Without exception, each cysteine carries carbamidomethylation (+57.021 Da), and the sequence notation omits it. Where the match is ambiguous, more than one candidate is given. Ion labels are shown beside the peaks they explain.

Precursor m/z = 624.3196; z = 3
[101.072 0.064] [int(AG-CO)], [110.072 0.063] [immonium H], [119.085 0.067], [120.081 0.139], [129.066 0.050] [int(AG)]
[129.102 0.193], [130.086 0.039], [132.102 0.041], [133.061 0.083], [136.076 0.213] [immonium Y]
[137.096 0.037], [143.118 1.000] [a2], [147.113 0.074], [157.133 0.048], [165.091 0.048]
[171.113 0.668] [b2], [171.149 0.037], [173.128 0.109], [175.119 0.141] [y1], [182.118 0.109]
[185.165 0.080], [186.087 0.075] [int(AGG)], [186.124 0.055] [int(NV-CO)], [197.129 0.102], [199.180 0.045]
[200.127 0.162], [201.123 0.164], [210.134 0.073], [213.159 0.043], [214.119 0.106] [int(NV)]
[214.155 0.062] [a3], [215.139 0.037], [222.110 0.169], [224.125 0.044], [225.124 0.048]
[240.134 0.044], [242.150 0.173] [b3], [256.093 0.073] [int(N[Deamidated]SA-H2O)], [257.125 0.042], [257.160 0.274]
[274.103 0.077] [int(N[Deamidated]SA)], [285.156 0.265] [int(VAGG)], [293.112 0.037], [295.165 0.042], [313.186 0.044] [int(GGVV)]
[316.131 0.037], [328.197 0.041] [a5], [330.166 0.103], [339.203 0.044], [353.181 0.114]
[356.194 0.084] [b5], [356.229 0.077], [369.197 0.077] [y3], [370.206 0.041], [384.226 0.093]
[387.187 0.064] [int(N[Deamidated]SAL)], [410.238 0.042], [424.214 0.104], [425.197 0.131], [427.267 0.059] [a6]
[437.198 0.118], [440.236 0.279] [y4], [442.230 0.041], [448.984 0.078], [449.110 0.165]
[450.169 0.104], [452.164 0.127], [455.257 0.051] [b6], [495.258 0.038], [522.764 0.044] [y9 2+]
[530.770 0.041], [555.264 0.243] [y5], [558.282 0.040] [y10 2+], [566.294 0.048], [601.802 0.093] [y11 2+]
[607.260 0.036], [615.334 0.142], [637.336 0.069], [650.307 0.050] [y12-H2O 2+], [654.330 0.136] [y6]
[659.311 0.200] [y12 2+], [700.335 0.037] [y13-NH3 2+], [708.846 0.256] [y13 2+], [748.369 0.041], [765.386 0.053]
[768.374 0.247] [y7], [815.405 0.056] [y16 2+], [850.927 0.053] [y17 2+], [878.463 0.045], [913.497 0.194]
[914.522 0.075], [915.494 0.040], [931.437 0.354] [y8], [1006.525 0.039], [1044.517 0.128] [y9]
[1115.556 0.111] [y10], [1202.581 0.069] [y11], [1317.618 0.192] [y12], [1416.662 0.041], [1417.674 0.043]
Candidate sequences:
* AVAGGVVN[Deamidated]SALYNVDAGHR: 0.99
Precursor error: +1.9 ppm | Intensity explained: 56% | Protein: Prohibitin 1 (PHB1, P35232)
Probable second peptide in the scan: QLQLQAASNFK/2 at m/z 624.34, with y1 147.113, b3 370.206, y4 495.258, y5 566.294, y7 765.386, y9 1006.525

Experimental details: This one is from Homo sapiens. Fragmentation = HCD.